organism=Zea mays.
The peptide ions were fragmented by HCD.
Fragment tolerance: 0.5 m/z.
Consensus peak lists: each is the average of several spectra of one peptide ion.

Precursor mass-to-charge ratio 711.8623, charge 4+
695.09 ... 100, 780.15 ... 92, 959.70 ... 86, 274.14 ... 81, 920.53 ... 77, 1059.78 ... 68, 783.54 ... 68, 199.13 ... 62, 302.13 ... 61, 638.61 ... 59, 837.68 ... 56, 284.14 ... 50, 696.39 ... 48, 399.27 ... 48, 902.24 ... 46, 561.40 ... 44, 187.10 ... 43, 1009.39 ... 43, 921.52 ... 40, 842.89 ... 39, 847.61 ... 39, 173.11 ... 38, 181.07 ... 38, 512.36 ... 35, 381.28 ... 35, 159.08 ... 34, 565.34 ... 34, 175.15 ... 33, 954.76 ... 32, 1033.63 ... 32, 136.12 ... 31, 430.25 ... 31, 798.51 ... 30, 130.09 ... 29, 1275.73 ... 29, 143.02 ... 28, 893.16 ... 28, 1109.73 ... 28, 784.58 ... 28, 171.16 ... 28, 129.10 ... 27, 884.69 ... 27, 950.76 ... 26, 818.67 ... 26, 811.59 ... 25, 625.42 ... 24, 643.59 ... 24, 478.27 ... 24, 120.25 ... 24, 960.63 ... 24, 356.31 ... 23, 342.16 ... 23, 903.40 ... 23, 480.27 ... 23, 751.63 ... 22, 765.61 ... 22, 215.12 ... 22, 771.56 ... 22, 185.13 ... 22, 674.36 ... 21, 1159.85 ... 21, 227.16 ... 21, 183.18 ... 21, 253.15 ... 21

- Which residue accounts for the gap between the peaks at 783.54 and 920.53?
  The gap amounts to 136.99; the matching residue is histidine (H) at residue mass 137.06.

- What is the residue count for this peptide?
  25 residues long.

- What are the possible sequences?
  DWQPTVTVDEDGILNQLHSALLHSR
Reliability: 99%
Close rivals: -

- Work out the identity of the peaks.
  159.08 → immonium W
175.15 → y1
274.14 → a2
284.14 → b2-H2O
302.13 → b2
399.27 → y3
430.25 → b3
512.36 → y4
625.42 → y5
638.61 → y11++
695.09 → y12++
696.39 → y6
751.63 → y13++
780.15 → y14++
783.54 → y7
784.58 → y7 isotope
837.68 → y15++
842.89 → b15++
893.16 → y16-H2O++
902.24 → y16++
920.53 → y8
921.52 → y8 isotope
950.76 → y17-H2O++
959.70 → y17++
1009.39 → y18++
1033.63 → y9
1059.78 → y19++
1159.85 → y21++
1275.73 → y11

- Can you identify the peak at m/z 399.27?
  m/z 399.27 is due to y3, that is, the last 3 residues (HSR), charge 1+.

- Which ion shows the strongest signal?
  The ion observed at m/z 695.09 is y12++. It represents the last 12 residues (LNQLHSALLHSR), charge 2+.

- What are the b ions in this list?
  b2, b3 and b15.